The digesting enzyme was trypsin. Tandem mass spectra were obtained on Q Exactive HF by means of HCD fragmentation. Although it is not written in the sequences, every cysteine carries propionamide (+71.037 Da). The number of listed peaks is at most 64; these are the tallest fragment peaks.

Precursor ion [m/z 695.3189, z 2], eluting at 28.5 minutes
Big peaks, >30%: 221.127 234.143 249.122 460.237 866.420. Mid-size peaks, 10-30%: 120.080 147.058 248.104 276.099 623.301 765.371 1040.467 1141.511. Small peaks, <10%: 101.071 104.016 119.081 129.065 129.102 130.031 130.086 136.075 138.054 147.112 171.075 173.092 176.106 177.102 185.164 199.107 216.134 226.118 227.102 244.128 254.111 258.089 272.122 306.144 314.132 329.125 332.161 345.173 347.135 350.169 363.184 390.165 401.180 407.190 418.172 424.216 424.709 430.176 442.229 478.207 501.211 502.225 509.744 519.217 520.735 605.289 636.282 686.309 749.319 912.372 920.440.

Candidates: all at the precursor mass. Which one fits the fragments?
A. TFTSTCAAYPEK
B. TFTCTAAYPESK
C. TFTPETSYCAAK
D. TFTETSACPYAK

Answer: B, TFTCTAAYPESK. Matched b and y ions per candidate: 6 for A, 12 for B, 6 for C and 7 for D.

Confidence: 99%
Fragment assignments:
- a2, 221.127
- y4, 460.237
- b2, 249.122
- y8, 866.420
- y2, 234.143
- y7, 765.371
- y5, 623.301
- y10, 1141.511
- int. TC, 276.099
- int. TC-CO, 248.104
- y9, 1040.467
- imm(F), 120.080
- int. PE, 227.102
- b3, 350.169
- y1-H2O, 129.102
- y4-H2O, 442.229
- int. PES, 314.132
- y2-H2O, 216.134
- b3-H2O, 332.161
- y3-H2O, 345.173
- y1, 147.112
- imm(Y), 136.075
- int. TAA, 244.128
- y8-H2O²⁺, 424.709
- y3, 363.184
- int. AAY, 306.144
- b7-H2O, 749.319
- int. CTAA, 418.172
- prec-H2O²⁺, 686.309
- y9²⁺, 520.735
- int. CTA-H2O, 329.125
- int. PE-CO, 199.107
- int. TC-H2O, 258.089
- int. YPE, 390.165
- y1-NH3, 130.086
- y5-H2O, 605.289
- int. TA, 173.092
- int. CTA, 347.135
- y11-NH3²⁺, 636.282
- int. TAAY, 407.190
- int. TAA-H2O, 226.118